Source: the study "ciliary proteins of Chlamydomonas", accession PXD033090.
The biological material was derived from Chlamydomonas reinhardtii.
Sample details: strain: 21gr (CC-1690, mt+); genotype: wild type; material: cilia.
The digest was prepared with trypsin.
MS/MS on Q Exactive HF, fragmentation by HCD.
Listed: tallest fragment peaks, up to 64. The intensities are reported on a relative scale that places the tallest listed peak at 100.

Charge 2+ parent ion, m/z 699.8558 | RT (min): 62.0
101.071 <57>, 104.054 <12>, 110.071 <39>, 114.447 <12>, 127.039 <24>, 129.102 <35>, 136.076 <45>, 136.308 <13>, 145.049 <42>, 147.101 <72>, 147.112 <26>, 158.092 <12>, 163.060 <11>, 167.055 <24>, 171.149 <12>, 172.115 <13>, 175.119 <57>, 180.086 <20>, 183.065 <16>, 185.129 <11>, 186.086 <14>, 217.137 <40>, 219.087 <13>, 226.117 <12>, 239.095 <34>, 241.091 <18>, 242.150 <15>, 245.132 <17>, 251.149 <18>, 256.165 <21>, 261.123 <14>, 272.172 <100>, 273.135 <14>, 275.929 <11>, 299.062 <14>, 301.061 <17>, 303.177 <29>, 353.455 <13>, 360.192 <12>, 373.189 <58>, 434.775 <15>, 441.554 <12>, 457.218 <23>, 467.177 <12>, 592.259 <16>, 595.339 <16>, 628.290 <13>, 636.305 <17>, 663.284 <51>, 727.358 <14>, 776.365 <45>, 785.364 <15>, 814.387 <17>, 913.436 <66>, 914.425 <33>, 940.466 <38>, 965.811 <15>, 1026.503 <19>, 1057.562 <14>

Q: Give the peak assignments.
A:
* 175.119 = y1
* 303.177 = y2
* 592.259 = y4
* 663.284 = y5
* 776.365 = y6
* 913.436 = y7
* 457.218 = y7++
* 1026.503 = y8
* 245.132 = b2
* 373.189 = b3
* 158.092 = y1-NH3
* 217.137 = a2
* 101.071 = imm. Q
* 104.054 = imm. M
* 110.071 = imm. H

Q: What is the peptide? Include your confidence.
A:
- MLQLHLAC(cam)EQR - confident, 99%

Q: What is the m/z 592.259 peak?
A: m/z 592.259 = y4; the last 4 residues (CEQR), charge 1+.

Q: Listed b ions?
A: b2 and b3.